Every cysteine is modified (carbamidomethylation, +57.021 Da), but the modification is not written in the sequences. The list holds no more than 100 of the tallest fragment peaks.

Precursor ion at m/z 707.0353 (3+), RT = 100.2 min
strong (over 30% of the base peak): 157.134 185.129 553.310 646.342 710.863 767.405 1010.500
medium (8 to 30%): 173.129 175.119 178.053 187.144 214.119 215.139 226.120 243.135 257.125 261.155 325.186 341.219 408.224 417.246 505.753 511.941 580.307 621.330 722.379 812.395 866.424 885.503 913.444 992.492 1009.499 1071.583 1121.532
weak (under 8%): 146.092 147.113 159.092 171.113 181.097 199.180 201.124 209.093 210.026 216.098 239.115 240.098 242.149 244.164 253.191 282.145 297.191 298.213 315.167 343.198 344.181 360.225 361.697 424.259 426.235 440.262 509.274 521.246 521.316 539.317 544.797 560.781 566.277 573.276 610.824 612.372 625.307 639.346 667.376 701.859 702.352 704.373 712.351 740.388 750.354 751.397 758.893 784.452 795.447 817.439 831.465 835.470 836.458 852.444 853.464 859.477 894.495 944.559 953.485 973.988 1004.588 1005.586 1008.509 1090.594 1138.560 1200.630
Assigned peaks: 147.113 y1, 261.155 y2, 360.225 y3, 417.246 y4, 580.307 y5, 812.395 y7, 913.444 y8, 1010.500 y9, 505.753 y9++, 1138.560 y10, 953.485 y17++, 214.119 b2, 315.167 b3, 639.346 b6, 740.388 b7, 853.464 b8, 343.198 y3-NH3, 282.145 y5-NH3++, 992.492 y9-H2O, 1121.532 y10-NH3, 560.781 y10-H2O++, 625.307 y11-NH3++, 621.330 b6-H2O, 722.379 b7-H2O, 835.470 b8-H2O, 836.458 b8-NH3, 325.186 int PQV, 426.235 int TPQV, 539.317 int PQVTI, 667.376 int PQVTIQ
Interpretation: VNTPQVTIQQPTTMYGVNK - 0.99
Elemental formula: C92H151N25O30S
Calculated mass: 2118.0779 Da
Mass error: +2.9 ppm
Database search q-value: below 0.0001
Organism: Staphylococcus aureus

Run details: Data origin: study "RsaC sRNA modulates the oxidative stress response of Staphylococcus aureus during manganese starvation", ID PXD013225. Organism: Staphylococcus aureus. Conditions of this sample: material: cytoplasmic proteins; method: label-free nanoLC-MS/MS. The enzyme used for digestion was trypsin.